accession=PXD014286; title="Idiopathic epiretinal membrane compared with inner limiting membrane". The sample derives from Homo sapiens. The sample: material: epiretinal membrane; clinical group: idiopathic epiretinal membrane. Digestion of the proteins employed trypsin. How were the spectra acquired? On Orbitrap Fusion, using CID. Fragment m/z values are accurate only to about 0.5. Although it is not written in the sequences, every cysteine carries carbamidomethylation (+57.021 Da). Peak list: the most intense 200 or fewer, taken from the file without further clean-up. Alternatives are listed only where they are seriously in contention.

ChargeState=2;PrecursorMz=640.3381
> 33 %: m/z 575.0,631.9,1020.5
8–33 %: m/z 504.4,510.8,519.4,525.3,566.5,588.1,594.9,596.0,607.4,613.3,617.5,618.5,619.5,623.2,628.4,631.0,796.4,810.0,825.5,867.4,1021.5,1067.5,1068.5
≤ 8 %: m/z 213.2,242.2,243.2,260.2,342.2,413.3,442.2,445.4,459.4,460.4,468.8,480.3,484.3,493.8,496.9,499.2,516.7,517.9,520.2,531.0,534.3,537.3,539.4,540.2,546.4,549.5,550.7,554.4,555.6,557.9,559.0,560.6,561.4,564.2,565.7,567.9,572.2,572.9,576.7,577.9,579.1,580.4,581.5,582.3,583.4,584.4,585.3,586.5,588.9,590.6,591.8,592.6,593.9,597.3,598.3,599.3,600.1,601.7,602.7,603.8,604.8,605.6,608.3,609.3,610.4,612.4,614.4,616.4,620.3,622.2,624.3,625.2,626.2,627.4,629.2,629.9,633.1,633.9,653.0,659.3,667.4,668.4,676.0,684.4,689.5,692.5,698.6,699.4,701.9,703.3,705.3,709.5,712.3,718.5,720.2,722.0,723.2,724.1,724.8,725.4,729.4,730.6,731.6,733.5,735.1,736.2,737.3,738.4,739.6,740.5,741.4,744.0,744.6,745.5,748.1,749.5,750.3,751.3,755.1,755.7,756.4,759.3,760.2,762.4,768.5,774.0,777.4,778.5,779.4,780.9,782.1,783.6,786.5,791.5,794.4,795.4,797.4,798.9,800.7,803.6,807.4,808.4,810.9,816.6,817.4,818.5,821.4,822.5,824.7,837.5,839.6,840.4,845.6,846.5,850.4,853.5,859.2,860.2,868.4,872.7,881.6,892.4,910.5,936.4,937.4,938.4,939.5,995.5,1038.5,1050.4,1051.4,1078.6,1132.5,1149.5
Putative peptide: LVEAAEAHAQQL
Chance of being right: 99%
Mods: none
Elemental formula: C55H90N16O19
Bond coverage: 9 of 11
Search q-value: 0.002
Protein match: Laminin subunit alpha-5 (LAMA5, O15230)
Position in protein: 2484-2495
Organism: Homo sapiens
Precursor neutral mass: 1278.662 Da
Cleavage: one end was not made by the enzyme
Order not fixed by the main ion series: L1-V2, Q11-L12
Annotation: 260.2 y2, 667.4 y6, 796.4 y7, 867.4 y8, 938.4 y9, 1067.5 y10, 213.2 b2, 342.2 b3, 413.3 b4, 484.3 b5, 613.3 b6, 684.4 b7, 821.4 b8, 892.4 b9, 1020.5 b10, 510.8 b10^2+, 525.3 y10-18^2+, 575.0 b11^2+ or y11-18^2+, 614.4 b6 13C, 668.4 y6 13C, 797.4 y7 13C, 822.5 b8 13C, 868.4 y8 13C, 939.5 y9 13C, 1021.5 b10 13C, 1068.5 y10 13C